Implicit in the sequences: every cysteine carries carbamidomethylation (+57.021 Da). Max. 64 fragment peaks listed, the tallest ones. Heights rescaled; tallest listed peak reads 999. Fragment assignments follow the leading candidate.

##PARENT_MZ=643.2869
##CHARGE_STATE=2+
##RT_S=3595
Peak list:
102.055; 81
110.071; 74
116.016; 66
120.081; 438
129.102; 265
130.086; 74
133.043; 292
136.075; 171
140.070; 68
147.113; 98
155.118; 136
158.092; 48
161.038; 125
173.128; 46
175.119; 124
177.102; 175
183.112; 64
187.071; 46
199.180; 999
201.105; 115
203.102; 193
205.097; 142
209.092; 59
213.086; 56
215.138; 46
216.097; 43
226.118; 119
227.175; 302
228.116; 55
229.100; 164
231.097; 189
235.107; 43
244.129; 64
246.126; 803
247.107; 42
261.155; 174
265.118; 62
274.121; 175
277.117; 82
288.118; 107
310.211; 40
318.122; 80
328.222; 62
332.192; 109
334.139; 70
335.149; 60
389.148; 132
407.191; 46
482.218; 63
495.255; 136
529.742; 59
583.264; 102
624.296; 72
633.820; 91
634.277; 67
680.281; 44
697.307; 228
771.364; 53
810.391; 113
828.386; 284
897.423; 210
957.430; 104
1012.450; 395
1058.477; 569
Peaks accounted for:
175.119 y1
335.149 y2
482.218 y3
583.264 y4
697.307 y5
810.391 y6
897.423 y7
1012.450 y8
274.121 b2
389.148 b3
158.092 y1-17
318.122 y2-17
680.281 y5-17
133.043 a1
246.126 a2
634.277 precursor-18(2+)
120.081 immonium F
Call: CLDSLNTFCR
Posterior probability: 0.99
Error: +0.1 ppm; Intensity explained: 35%; Bond coverage: 8 of 9; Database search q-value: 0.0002; Observed mass: 1284.559 Da; Residues the ladder does not order: C1-L2
Looks chimeric with: LITEGFEYANK (2+, m/z 642.83): y1 147.113, b2 227.175, y2 261.155, b3 328.222, y3 332.192, y4 495.255, y5 624.296, y6 771.364, y7 828.386, y8 957.430, y9 1058.477

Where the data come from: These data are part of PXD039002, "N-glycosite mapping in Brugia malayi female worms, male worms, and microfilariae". Sample source (organism): Brugia malayi. Experimental condition: material: microfilariae; time: microfilariae; treatment: PNGase F deglycosylation in 18O water; extract: total tryptic peptides (no enrichment). The proteins had been digested by trypsin. The peptide ions were fragmented by HCD; the mass spectrometer was Q Exactive.